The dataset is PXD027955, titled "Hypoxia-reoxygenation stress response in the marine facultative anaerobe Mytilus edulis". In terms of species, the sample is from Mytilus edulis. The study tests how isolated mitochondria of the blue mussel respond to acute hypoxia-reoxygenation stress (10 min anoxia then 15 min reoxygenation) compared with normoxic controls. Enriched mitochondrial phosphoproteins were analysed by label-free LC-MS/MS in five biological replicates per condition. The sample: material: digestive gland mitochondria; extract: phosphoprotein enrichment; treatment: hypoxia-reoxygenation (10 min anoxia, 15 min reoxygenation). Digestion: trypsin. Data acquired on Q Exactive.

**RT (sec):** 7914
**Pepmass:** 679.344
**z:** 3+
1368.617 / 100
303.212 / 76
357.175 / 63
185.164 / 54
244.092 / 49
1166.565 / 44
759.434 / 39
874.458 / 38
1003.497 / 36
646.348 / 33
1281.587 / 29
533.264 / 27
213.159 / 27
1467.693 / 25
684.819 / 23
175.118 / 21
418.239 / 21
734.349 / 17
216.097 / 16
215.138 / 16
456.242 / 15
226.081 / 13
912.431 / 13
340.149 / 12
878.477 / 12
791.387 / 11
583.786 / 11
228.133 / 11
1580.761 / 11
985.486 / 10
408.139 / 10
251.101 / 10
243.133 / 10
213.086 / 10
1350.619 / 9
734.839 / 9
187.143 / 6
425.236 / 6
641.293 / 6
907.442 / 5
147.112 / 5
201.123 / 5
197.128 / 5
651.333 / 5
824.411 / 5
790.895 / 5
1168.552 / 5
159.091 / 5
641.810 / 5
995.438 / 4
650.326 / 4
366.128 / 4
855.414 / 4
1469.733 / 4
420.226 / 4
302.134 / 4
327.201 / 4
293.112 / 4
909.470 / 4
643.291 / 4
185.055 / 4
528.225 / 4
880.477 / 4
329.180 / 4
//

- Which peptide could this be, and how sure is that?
  VLNELVSDYEDLLDDKR
Est. probability: 99%

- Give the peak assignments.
  y1+ = 175.118; a2+ = 185.164; b2+ = 213.159; int EL-CO = 215.138; int NE-CO = 216.097; int NE-H2O = 226.081; int LN = 228.133; int EL = 243.133; int NE = 244.092; int YE = 293.112; int VSD = 302.134; y2+ = 303.212; b3+ = 327.201; int LNE = 357.175; int SDY = 366.128; int DYE = 408.139; y3+ = 418.239; b4+ = 456.242; y4+ = 533.264; y9++ = 583.786; y10++ = 641.293; y5+ = 646.348; y11++ = 684.819; y12++ = 734.349; y6+ = 759.434; y13++ = 790.895; y14++ = 855.414; y7+ = 874.458; y15++ = 912.431; y8-H2O+ = 985.486; y8+ = 1003.497; y9+ = 1166.565; y10+ = 1281.587; y11-H2O+ = 1350.619; y11+ = 1368.617; y12+ = 1467.693; y13+ = 1580.761

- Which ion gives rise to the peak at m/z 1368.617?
  The peak at m/z 1368.617 comes from y11+, that is, the last 11 residues (SDYEDLLDDKR), charge 1+.